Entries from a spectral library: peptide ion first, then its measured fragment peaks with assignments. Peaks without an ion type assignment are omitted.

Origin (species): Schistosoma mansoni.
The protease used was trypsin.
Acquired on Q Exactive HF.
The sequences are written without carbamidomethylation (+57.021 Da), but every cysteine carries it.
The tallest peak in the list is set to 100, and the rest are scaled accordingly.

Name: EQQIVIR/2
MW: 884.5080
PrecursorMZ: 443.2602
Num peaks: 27
72.081 18 imm. V
84.045 40 imm. E-H2O
86.097 18 imm. L/I
101.071 26 imm. Q
102.055 19 a1
112.087 1 imm. R-NH3
158.092 4 y1-NH3
175.119 42 y1
185.164 5 int(IV-CO)
213.159 4 int(IV)
240.097 45 b2-H2O
241.082 3 b2-NH3
242.149 2 int(QI)
257.124 5 int(QQ)
258.108 6 b2
271.176 9 y2-NH3
288.203 45 y2
341.217 2 int(QIV)
368.156 33 b3-H2O
370.244 4 y3-NH3
386.166 2 b3
387.270 94 y3
481.240 2 b4-H2O
500.354 71 y4
611.387 22 y5-NH3
628.413 100 y5
739.444 5 y6-NH3
Est. probability: 99%

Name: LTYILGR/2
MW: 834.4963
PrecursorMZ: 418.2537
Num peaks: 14
74.060 7 imm. T
86.097 100 imm. L/I
112.087 3 imm. R-NH3
136.075 40 imm. Y
158.092 3 y1-NH3
175.119 44 y1
187.144 15 a2
197.128 3 b2-H2O
215.138 3 b2
328.197 3 y3-NH3
345.224 20 y3
458.307 23 y4
621.371 41 y5
722.417 12 y6
Est. probability: 99%

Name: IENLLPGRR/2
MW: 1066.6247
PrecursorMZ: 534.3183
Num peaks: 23
84.045 4 imm. E-H2O
86.097 80 imm. L/I
87.056 5 imm. N
102.055 8 imm. E
112.087 4 imm. R-NH3
175.119 39 y1
215.138 17 a2
243.134 16 b2
311.182 5 int(PGR)
341.217 4 int(NLL)
357.176 39 b3
413.256 5 y7^2+
442.266 8 a4
467.282 5 y4-H2O
468.267 32 y4-NH3
470.261 15 b4
485.294 43 y4
581.350 17 y5-NH3
598.378 15 y5
808.478 12 y7-NH3
825.511 5 y7
937.521 5 y8-NH3
1067.630 100 p
Est. probability: 99%

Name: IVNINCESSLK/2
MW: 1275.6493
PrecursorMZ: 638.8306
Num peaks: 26
102.055 3 imm. E
129.102 9 y1-H2O
130.086 3 y1-NH3
147.112 7 y1
173.128 3 int(SL-CO)
183.113 3 int(SL-H2O)
185.164 78 a2
200.139 25 int(NI-CO)
201.123 9 int(SL)
213.159 26 b2
214.118 8 int(VN)
228.134 9 int(NI)
260.197 2 y2
275.080 7 int(NC)
327.202 24 b3
342.175 2 int(NIN)
404.125 3 int(NCE)
434.261 21 y4
563.303 9 y5
723.332 24 y6
820.352 10 y7-NH3
837.374 95 y7
950.457 46 y8
1047.473 15 y9-NH3
1064.502 100 y9
1163.568 17 y10
Est. probability: 99%

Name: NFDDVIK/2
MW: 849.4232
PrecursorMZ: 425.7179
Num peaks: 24
72.081 84 imm. V
84.081 46 imm. K-NH3
86.097 74 imm. L/I
87.056 44 a1
88.040 28 imm. D
120.081 65 imm. F
129.102 48 y1-H2O
130.086 60 y1-NH3
147.112 100 y1
187.107 4 int(DV-CO)
215.102 4 int(DV)
231.061 4 int(DD)
234.123 48 a2
242.186 4 y2-H2O
245.092 4 b2-NH3
260.196 47 y2
262.118 5 b2
330.129 30 int(DDV)
359.265 22 y3
378.128 19 int(FDD)
474.291 62 y4
477.197 9 int(FDDV)
571.309 4 y5-H2O
589.317 86 y5
Est. probability: 99%